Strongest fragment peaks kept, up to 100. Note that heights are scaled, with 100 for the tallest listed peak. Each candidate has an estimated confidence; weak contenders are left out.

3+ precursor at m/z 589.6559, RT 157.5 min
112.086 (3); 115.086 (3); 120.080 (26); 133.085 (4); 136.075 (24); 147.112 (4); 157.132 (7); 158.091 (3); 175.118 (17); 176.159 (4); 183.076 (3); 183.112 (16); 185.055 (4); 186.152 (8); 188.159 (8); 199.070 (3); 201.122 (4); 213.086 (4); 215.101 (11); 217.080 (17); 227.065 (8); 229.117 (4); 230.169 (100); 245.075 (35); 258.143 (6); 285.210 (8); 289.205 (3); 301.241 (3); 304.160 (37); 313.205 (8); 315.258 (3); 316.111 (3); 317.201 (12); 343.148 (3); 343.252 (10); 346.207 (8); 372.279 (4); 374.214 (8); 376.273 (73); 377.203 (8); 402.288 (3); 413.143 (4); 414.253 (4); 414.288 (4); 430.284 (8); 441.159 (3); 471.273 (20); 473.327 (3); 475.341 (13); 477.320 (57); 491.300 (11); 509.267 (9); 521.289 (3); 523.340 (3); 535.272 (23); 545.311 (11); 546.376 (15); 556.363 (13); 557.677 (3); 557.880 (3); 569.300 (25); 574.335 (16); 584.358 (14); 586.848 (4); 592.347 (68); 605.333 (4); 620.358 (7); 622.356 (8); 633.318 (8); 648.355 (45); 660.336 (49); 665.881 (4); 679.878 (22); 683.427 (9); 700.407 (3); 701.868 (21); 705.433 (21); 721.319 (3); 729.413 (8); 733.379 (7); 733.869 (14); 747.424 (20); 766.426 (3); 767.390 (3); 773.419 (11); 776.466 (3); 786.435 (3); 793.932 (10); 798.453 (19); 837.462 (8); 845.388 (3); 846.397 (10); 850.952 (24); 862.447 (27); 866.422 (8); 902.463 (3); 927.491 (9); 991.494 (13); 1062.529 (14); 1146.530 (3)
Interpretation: (tmt)-M(ox)TGLVDEAIDTK(tmt)
Estimated confidence: 99%
Mods: a TMT 6/10/11-plex tag on the N-terminus, oxidation on M1 and a TMT 6/10/11-plex tag on K12; Elemental formula: C70[13C]8H133N15[15N]2O26S; Calculated monoisotopic mass: 1765.9537 Da; Mass error: -4.5 ppm; Cleavages seen: 10 of 11; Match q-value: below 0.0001; Neutral mass: 1765.946 Da; Order not shown by the fragments: T2-G3
Identified fragments: 230.169 (intact tag); 316.111 (DEA internal); 376.273 (y1); 377.203 (b1); 414.253 (b2-CH4SO); 471.273 (b3-CH4SO); 477.320 (y2); 535.272 (b3); 574.335 (y3-H2O); 584.358 (b4-CH4SO); 592.347 (y3); 620.358 (a4); 648.355 (b4); 683.427 (b5-CH4SO); 705.433 (y4); 729.413 (b5-H2O); 747.424 (b5); 776.466 (y5); 798.453 (b6-CH4SO); 862.447 (b6); 927.491 (b7-CH4SO); 991.494 (b7); 1062.529 (b8)

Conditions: The study's record names Mus musculus and Rattus norvegicus. Proteolytic enzyme: trypsin. The instrument was Q Exactive HF.